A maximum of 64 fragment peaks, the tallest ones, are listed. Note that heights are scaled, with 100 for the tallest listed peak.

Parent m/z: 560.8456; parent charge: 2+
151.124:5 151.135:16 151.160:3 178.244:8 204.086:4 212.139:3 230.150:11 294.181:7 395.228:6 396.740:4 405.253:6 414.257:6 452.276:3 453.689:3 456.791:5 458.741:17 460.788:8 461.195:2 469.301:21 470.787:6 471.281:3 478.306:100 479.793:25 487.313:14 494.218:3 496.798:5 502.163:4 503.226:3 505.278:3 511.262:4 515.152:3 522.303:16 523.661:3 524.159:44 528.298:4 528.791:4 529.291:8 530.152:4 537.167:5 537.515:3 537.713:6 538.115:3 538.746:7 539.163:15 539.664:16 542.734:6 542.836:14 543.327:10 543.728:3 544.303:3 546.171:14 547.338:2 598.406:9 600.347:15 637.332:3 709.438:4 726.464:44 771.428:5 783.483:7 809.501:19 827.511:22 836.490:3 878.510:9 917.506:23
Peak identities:
294.181: y2+
395.228: y3+
836.490: y7+
496.798: y8++
598.406: b5+
726.464: b6+
827.511: b7+
414.257: b7++
478.306: b8++
505.278: y4-H2O+
709.438: b6-NH3+
809.501: b7-H2O+
405.253: b7-H2O++
469.301: b8-H2O++
Top hit: KRLTVQTKF (high)
Elemental formula: C51H89N15O13
Monoisotopic mass: 1119.6764 Da
Error: +0.2 ppm
Intensity explained: 38%
Bonds covered: 6 of 8
Source protein: Spectrin beta chain, non-erythrocytic 1 (SPTBN1, Q01082)
Taxon: Homo sapiens
Neutral mass: 1119.677 Da
Order taken from the database: L3-V5

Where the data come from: Sample source (organism): Homo sapiens. Sample conditions: material: CD34-enriched hematopoietic progenitor cells from mobilized blood; clinical group: benign (no hematological malignancy); extract: HLA class I peptides (W6/32 immunoaffinity); method: nano-LC-MS/MS, Orbitrap Fusion Lumos, CID, positive. There was no protease digestion in this experiment. Fragment ions were generated by CID.